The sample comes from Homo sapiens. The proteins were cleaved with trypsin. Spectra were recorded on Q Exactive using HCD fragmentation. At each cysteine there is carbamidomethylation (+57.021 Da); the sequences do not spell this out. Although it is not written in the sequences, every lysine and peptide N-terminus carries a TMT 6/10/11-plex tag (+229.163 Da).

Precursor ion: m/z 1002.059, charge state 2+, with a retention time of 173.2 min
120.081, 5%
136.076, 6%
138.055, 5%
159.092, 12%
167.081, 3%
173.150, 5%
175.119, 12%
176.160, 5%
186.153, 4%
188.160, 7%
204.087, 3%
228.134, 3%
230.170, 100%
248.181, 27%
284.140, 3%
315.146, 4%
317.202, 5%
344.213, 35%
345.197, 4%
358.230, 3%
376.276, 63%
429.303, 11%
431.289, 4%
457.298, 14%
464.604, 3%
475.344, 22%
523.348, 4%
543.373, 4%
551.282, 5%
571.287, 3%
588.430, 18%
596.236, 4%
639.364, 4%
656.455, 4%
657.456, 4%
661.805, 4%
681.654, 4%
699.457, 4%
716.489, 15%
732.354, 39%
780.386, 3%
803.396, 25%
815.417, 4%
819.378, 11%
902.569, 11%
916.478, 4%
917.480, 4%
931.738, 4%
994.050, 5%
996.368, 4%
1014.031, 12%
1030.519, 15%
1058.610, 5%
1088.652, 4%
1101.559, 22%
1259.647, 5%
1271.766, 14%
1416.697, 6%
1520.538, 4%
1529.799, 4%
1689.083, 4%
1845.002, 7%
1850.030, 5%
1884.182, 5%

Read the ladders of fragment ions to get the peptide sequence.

A precursor at m/z 1002.059 with charge 2+ means a neutral mass of 2002.103 Da.

y series from the C-terminal end, starting value H2O + H+ (19.018):
y1 376.276: +357.258 = K(+229.16)
y2 475.344: +99.068 = V
y3 588.430: +113.086 = L/I
y4 716.489: +128.059 = Q
y5 902.569: +186.080 = W
y? 1271.766: +369.197 = a gap that this step does not resolve
From the last y ion up to MH+: 731.34 = a gap that this step does not resolve

With a proton (1.007) as the starting point, the b ladder from the N-terminus reads:
b1 344.213: +343.206 = N with the terminal +229.16
b2 457.298: +113.085 = L/I
b4 732.354: +275.056 = a gap that fits C(+57.02) + D (order open)
b5 803.396: +71.042 = A
b6 916.478: +113.082 = L/I
b7 1030.519: +114.041 = N
b8 1101.559: +71.040 = A

From these steps alone: NL{275.056}ALNAWQLVK. Any L could be I.

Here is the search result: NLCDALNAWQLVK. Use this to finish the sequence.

C(+57.02)D weighs 275.058, for the gap of 275.056.
Total: 2002.108 Da calculated, 2002.103 Da from the precursor.

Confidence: very high
Fragment ions:
- 159.092: imm(W)
- 228.134: LN internal
- 230.170: tag ion
- 315.146: WQ internal
- 344.213: b1
- 376.276: y1
- 429.303: a2
- 457.298: b2
- 475.344: y2
- 588.430: y3
- 699.457: y4-NH3
- 716.489: y4
- 732.354: b4
- 803.396: b5
- 902.569: y5
- 916.478: b6
- 917.480: b6 iso1
- 1030.519: b7
- 1101.559: b8
- 1271.766: y9
- 1529.799: y11-NH3